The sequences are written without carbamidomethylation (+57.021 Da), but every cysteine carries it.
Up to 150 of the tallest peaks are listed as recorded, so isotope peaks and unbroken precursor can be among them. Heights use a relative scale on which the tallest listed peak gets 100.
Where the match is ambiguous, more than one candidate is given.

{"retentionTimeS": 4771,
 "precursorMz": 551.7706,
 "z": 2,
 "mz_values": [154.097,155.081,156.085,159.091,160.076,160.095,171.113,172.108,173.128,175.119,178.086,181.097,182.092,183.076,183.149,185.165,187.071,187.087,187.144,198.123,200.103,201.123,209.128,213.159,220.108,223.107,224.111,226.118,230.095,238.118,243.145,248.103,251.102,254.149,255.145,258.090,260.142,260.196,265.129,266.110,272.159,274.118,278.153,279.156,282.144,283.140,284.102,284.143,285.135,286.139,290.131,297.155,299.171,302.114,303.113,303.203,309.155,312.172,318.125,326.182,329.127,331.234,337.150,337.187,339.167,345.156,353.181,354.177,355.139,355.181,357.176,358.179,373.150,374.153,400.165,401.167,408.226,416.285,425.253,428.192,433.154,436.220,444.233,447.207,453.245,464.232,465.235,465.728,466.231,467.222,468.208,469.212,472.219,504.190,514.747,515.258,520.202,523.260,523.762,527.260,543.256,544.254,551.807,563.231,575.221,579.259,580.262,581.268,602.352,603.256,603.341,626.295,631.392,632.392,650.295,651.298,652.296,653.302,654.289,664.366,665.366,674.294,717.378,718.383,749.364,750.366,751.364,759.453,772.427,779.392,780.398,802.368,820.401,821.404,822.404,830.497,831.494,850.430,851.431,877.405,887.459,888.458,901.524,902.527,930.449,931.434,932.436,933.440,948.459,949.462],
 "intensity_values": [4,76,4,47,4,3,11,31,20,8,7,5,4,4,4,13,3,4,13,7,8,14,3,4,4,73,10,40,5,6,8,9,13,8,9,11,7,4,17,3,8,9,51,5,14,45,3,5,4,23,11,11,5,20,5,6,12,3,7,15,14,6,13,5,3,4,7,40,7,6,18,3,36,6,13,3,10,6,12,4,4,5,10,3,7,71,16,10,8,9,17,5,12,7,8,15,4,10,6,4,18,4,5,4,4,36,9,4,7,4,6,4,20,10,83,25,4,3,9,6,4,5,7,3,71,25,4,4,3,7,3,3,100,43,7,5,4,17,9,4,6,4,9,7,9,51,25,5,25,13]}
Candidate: GPQAVADWMK
Estimated probability: 99%
Mods: none
Molecular formula: C49H75N13O14S
Monoisotopic mass: 1101.5277 Da
Precursor mass error: -1.0 ppm
Share of listed intensity explained: 67%
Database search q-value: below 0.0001
Source protein: Pyruvate carboxylase (pyc, Q5LU87)
Position in protein: 519-528
Species: Ruegeria pomeroyi
Precursor neutral mass: 1101.527 Da
Fragment annotation:
ion	m/z
b2	155.081
b2 isotope	156.085
Imm-W	159.091
Imm-W isotope	160.095
internal-AV	171.113
internal-QA-CO	172.108
internal-AD	187.071
internal-PQ-CO	198.123
internal-QA	200.103
internal-PQ	226.118
a3	255.145
y2-H2O	260.142
b3-H2O	265.129
b3-NH3	266.110
internal-DW-CO	274.118
y2	278.153
y2 isotope	279.156
b3	283.140
b3 isotope	284.143
internal-VAD	286.139
internal-WM-CO	290.131
internal-PQA	297.155
internal-QAV	299.171
internal-DW	302.114
internal-WM	318.125
a4	326.182
b4-NH3	337.150
b4	354.177
b4 isotope	355.181
internal-AVAD	357.176
internal-AVAD isotope	358.179
internal-ADW	373.150
internal-ADW isotope	374.153
a5	425.253
internal-DWM	433.154
b5-NH3	436.220
y3-NH3	447.207
b5	453.245
y3	464.232
y3 isotope	465.235
y8-H2O++	465.728
y8-H2O++ isotope	466.231
internal-VADW	472.219
internal-ADWM	504.190
y9-NH3++	514.747
y9++	523.260
y9++ isotope	523.762
p-NH3++	543.256
y4	579.259
y4 isotope	580.262
y4 2nd isotope	581.268
y5	650.295
y5 isotope	651.298
y5 2nd isotope	652.296
y5 3rd isotope	653.302
y6	749.364
y6 isotope	750.366
y6 2nd isotope	751.364
y7	820.401
y7 isotope	821.404
y7 2nd isotope	822.404
y8-H2O	930.449
y8-NH3	931.434
y8-NH3 isotope	932.436
y8-NH3 2nd isotope	933.440
y8	948.459
y8 isotope	949.462

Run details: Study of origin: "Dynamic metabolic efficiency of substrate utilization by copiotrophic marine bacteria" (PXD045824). Species listed for the study: Alteromonas macleodii and Ruegeria pomeroyi DSS-3. enzyme=trypsin. Measurements were performed with Orbitrap Fusion as the instrument.